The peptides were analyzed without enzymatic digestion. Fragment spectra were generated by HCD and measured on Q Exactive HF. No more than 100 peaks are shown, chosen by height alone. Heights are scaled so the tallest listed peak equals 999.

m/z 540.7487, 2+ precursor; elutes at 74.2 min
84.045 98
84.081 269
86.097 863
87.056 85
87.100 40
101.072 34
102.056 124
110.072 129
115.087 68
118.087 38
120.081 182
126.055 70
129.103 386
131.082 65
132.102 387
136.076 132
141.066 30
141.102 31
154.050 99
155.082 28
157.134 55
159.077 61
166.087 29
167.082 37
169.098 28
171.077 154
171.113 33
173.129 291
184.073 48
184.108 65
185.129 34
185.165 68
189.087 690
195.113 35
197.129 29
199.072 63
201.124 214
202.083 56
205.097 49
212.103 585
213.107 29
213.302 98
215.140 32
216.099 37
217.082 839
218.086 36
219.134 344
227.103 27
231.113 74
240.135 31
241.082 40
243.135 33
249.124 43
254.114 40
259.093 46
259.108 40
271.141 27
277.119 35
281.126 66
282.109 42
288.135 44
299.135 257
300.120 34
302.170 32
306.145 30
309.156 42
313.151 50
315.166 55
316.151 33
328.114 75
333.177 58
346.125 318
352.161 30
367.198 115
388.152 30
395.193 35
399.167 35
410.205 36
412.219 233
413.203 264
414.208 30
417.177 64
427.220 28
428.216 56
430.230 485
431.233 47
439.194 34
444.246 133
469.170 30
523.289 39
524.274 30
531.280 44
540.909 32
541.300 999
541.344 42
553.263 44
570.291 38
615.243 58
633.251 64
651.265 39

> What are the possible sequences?
SEEFGTPNSL
Certainty: confident, 99%

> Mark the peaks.
86.097 immonium L/I | 217.082 b2 | 189.087 a2 | 212.103 PN internal | 430.230 y4 | 132.102 y1 | 219.134 y2 | 346.125 b3 | 413.203 y4-NH3 | 299.135 PNS internal | 412.219 y4-H2O | 201.124 y2-H2O | 120.081 immonium F | 102.056 immonium E | 84.045 immonium E-H2O | 87.056 immonium N | 328.114 b3-H2O | 281.126 PNS-H2O internal | 131.082 GT-CO internal | 184.108 PN-CO internal | 633.251 b6-H2O | 199.072 b2-H2O | 159.077 GT internal | 333.177 y3 | 202.083 NS internal | 315.166 y3-H2O | 313.151 TPN internal | 205.097 FG internal | 184.073 NS-H2O internal | 431.233 y4 iso1 | 259.093 EE internal | 288.135 FGT-H2O internal | 531.280 y5 | 249.124 EF-CO internal | 87.100 immonium L/I iso1 | 241.082 EE-H2O internal | 259.108 EF-H2O internal | 651.265 b6 | 570.291 y6-H2O | 218.086 b2 iso1 | 277.119 EF internal | 316.151 y3-NH3 | 414.208 y4-NH3 iso1 | 306.145 FGT internal | 141.066 GT-H2O internal | 213.107 PN internal iso1